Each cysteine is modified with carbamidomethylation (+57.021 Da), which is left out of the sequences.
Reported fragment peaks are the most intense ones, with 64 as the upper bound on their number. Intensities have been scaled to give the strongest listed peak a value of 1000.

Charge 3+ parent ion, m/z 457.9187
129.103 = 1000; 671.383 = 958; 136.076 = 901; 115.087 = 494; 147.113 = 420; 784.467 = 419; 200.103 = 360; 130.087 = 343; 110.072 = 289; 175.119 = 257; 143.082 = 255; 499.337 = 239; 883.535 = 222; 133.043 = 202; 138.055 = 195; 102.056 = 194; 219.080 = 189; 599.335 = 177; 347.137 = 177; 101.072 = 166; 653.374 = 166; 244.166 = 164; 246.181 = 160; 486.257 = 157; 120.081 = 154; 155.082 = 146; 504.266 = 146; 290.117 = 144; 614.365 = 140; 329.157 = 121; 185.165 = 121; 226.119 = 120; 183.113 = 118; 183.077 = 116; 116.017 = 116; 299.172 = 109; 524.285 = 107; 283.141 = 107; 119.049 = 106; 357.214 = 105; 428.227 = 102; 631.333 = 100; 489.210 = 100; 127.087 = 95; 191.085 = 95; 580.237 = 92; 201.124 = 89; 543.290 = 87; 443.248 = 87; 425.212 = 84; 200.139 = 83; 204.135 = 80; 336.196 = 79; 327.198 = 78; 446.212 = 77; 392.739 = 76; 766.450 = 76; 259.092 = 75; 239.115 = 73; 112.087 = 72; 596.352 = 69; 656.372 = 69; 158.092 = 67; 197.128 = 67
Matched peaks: immonium Q (101.072), immonium R-NH3 (112.087), a_2 (115.087), y_1-H2O (129.103), y_1-NH3 (130.087), b_2 (143.082), y_1 (147.113), b_3-CH4SO (226.119), y_2 (244.166), b_3 (290.117), y_5-NH3^2+ (299.172), int(GDR) (329.157), y_6^2+ (336.196), int(M[Oxidation]AQ) (347.137), y_7^2+ (392.739), b_5-CH4SO (425.212), int(GDRV) (428.227), b_5 (489.210), y_4 (499.337), b_6-CH4SO (524.285), y_5-H2O (596.352), y_5 (614.365), y_6-H2O (653.374), y_6 (671.383), y_7-H2O (766.450), y_7 (784.467), y_8 (883.535)
Candidate: AAM[Oxidation]AQVIGDRVPK (0.99)
Modified residues: oxidation on M3 | Chemical formula: C58H102N18O18S | Calculated mass: 1370.7340 Da | Precursor mass error: +0.2 ppm | Matched intensity: 53% | Cleavages seen: 9 of 12

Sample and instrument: Sample source (organism): Homo sapiens. Experimental condition: material: peripheral blood mononuclear cells; treatment: inflammatory stimulation; extract: cytoplasmic protein fraction; method: Q Exactive, shotgun LC-MS/MS. Proteins were subjected to digestion with trypsin. Acquired with HCD fragmentation.